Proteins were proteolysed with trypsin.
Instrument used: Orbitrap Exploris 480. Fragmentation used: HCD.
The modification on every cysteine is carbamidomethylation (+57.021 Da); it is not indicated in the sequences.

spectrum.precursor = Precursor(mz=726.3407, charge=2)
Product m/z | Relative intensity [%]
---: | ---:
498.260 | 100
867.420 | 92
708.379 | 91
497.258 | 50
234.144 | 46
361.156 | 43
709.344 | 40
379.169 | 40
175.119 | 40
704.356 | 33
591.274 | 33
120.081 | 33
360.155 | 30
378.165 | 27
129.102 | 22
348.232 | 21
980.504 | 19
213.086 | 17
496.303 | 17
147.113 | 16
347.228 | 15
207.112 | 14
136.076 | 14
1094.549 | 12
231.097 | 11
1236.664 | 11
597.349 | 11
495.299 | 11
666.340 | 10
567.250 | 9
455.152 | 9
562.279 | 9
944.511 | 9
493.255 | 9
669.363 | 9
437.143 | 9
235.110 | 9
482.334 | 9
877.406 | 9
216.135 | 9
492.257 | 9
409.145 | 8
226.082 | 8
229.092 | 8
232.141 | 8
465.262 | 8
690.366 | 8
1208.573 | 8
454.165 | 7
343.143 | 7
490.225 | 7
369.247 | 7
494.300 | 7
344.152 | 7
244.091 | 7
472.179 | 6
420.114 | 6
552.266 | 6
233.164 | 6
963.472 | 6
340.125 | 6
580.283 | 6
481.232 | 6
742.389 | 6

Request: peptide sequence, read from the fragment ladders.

Precursor at m/z 726.3407 and 2+, hence neutral mass 1450.667 Da.

y series from the C-terminal end, starting value H2O + H+ (19.018):
y1 175.119: +156.101 = R
y2 232.141: +57.022 = G
y4 490.225: +258.084 = a mass that would fit E + E
y5 591.274: +101.049 = T
y6 704.356: +113.082 = L/I
y7 867.420: +163.064 = Y
y8 980.504: +113.084 = L/I
y9 1094.549: +114.045 = N
Mass difference, last y ion to MH+: 357.13 = unidentified residues

The b series goes from the N-terminus, and its starting value is a proton (1.007):
b2 244.091: +243.084 = perhaps D + Q, or E + N, or G + W (order unknown)
b4 472.179: +228.088 = perhaps M + P, or N + N (order unknown)

From b 244.091, y 1094.549 and the neutral mass: 114.04 = N

That gives {243.084}NNLYLT{258.084}GR; these steps do not settle the rest. Read L as L or I.

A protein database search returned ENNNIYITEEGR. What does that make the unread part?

The gap of 243.084 is EN, calculated 243.086.
The gap of 258.084 is EE, calculated 258.085.
Whole peptide: calculated 1450.669 Da, measured 1450.667.

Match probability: 99%
Peaks accounted for:
ion	m/z
imm. Y	136.076
y1	175.119
b2-H2O	226.082
y2	232.141
b2	244.091
b3-H2O	340.125
y3-NH3	344.152
b4-H2O	454.165
b4-NH3	455.152
b4	472.179
y4	490.225
b5-H2O	567.250
y5	591.274
y6	704.356
y7	867.420
y8-NH3	963.472
y8	980.504
y9	1094.549